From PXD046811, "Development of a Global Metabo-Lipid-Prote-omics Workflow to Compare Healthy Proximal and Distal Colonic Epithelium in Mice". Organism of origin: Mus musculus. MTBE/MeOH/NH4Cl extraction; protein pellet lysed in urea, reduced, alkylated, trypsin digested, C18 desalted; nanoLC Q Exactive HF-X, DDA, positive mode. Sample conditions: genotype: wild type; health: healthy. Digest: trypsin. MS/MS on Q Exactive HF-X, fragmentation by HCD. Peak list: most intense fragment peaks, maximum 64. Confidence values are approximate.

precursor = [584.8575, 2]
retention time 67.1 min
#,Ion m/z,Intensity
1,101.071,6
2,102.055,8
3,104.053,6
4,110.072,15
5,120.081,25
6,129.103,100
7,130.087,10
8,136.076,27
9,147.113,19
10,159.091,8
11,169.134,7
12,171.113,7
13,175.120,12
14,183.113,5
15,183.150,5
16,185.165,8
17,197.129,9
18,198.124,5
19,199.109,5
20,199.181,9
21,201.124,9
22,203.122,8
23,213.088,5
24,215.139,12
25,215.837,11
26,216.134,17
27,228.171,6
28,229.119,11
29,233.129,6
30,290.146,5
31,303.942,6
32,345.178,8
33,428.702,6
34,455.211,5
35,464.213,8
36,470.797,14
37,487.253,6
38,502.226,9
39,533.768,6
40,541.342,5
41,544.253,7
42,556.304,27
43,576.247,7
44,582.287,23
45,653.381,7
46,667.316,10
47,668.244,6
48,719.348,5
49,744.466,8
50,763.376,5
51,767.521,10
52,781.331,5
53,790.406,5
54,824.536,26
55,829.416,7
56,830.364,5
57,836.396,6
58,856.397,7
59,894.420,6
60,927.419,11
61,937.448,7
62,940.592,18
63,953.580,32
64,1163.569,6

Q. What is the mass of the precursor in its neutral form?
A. 1167.700 Da, the result of (m/z minus 1.00728) times 2.

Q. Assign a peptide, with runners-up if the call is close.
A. SKEGPLLVLGR
Confidence: 99%

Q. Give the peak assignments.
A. 953.58: y9, 824.54: y8, 216.13: b2, 175.12: y1, 767.52: y7, 345.18: b3, 102.06: imm E, 541.34: y10^2+, 198.12: b2-H2O, 199.11: b2-NH3